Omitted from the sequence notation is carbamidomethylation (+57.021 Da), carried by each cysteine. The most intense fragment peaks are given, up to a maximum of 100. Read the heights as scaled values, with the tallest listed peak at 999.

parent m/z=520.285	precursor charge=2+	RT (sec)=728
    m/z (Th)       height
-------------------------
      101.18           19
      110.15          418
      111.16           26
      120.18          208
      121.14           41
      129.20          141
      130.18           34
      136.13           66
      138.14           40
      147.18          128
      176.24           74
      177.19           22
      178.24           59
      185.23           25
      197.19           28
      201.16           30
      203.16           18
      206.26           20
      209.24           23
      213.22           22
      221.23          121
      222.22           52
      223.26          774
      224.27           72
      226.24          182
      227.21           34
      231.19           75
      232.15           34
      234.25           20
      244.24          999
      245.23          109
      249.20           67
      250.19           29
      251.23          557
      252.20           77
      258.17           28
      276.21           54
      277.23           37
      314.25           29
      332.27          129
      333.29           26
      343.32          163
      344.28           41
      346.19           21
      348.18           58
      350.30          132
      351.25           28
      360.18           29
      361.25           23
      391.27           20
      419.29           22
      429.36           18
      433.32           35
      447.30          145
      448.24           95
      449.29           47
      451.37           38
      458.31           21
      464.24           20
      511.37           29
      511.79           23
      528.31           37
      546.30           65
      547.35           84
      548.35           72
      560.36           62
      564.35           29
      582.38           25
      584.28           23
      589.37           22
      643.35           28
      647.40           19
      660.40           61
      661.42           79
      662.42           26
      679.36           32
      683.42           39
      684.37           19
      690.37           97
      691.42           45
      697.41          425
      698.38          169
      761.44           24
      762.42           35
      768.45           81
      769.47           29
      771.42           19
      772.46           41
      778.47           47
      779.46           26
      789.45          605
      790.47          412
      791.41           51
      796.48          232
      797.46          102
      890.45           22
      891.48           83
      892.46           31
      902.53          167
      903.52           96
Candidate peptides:
#1 HIVTMDVPK	0.99
Chemical formula: C46H78N12O13S | Intensity explained: 60% | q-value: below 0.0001 | Protein match: Uncharacterized protein (Nmar_0045, A9A536) | Location: 58-66 | Organism: Nitrosopumilus maritimus | Order taken from the database: none
Ions assigned: 147.18 (y1), 244.24 (y2), 343.32 (y3), 458.31 (y4), 589.37 (y5), 690.37 (y6), 789.45 (y7), 902.53 (y8), 251.23 (b2), 350.30 (b3), 451.37 (b4), 582.38 (b5), 697.41 (b6), 796.48 (b7), 447.30 (b8^2+), 129.20 (y1-18), 226.24 (y2-18), 772.46 (y7-17), 332.27 (b3-18), 433.32 (b4-18), 564.35 (b5-18), 679.36 (b6-18), 778.47 (b7-18), 223.26 (a2), 768.45 (a7), 351.25 (b3 isotope), 691.42 (y6 isotope), 698.38 (b6 isotope), 779.46 (b7-18 isotope), 797.46 (b7 isotope), 903.52 (y8 isotope)

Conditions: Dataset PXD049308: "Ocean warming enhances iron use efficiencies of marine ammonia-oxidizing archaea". Derived from Nitrosopumilus maritimus SCM1. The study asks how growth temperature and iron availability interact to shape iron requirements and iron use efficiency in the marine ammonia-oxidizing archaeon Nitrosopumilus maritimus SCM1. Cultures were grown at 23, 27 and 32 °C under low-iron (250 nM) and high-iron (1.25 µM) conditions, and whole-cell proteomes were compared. Experimental condition: strain: SCM1; material: whole cells; medium: trace metal clean medium with 1 mM ammonia. Protease for the digest: trypsin. Data were collected on Orbitrap Fusion. Fragments were measured at unit resolution, so match them within 0.5 m/z.